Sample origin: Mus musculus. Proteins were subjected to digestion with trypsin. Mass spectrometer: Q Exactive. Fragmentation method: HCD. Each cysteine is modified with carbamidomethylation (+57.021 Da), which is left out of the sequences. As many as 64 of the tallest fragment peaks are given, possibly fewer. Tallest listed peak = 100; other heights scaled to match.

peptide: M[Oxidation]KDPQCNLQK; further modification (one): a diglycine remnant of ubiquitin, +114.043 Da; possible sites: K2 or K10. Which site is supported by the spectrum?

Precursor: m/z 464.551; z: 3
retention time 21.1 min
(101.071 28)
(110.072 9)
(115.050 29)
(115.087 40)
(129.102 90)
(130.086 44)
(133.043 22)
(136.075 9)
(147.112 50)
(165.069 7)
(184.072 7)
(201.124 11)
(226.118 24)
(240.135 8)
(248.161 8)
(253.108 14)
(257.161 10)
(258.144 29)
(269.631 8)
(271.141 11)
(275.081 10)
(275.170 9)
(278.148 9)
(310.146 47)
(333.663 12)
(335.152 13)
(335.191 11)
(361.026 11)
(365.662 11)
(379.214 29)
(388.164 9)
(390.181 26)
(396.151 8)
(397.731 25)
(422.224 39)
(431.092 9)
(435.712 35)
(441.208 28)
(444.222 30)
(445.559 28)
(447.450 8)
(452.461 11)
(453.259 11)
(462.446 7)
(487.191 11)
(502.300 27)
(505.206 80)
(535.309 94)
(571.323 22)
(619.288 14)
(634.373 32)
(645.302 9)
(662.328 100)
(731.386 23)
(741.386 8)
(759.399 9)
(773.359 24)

Modified at K2: M[Oxidation]K[GG]DPQCNLQK. Supporting ion data: y(1)+ at 147.112, b(3)+ at 505.206 and y(5)+ at 662.328. Fit: K2, not K10.

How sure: 99%
Peak identities:
662.328,y(5)+
129.102,y(1)-H2O+
505.206,b(3)+
147.112,y(1)+
130.086,y(1)-NH3+
435.712,y(7)-NH3++
444.222,y(7)++
258.144,y(2)-NH3+
101.071,imm(Q)
441.208,b(3)-CH4SO+
502.300,y(4)+
390.181,b(2)+
773.359,y(6)-NH3+
133.043,imm(C(cam))
253.108,b(3)++
487.191,b(3)-H2O+
365.662,b(5)++
257.161,y(2)-H2O+
388.164,int. CNL
645.302,y(5)-NH3+
275.170,y(2)+